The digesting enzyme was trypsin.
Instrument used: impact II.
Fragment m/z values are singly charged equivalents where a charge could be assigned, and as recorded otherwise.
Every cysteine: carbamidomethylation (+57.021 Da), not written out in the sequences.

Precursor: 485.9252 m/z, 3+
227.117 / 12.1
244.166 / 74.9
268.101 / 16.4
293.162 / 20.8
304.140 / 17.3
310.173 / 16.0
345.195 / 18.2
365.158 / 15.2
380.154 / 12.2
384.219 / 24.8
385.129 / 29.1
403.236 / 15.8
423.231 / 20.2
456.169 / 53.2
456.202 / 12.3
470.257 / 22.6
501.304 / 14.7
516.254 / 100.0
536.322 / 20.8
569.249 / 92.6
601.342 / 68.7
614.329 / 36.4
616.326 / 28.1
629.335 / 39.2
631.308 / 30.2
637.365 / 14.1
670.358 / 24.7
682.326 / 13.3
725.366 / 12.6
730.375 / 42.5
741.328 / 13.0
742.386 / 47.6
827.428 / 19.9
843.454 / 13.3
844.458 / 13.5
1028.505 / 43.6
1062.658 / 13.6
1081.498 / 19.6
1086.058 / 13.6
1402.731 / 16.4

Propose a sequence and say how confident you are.
SRTGNLPVYSAYK (99%)

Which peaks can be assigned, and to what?
m/z 310.173: y2
m/z 516.254: b5
m/z 601.342: a6
m/z 629.335: b6
m/z 631.308: y5
m/z 730.375: y6
m/z 827.428: y7

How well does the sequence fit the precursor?
That is an error of +1.4 ppm, since the calculated m/z is 485.9245.

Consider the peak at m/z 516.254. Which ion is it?
That's b5 at m/z 516.254, in other words the first 5 residues (SRTGN), charge 1+.

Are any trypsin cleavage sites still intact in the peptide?
The peptide has 1, after R2.

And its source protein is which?
Large ribosomal subunit protein mL49 (IMG2, P25642), residues 71 to 83.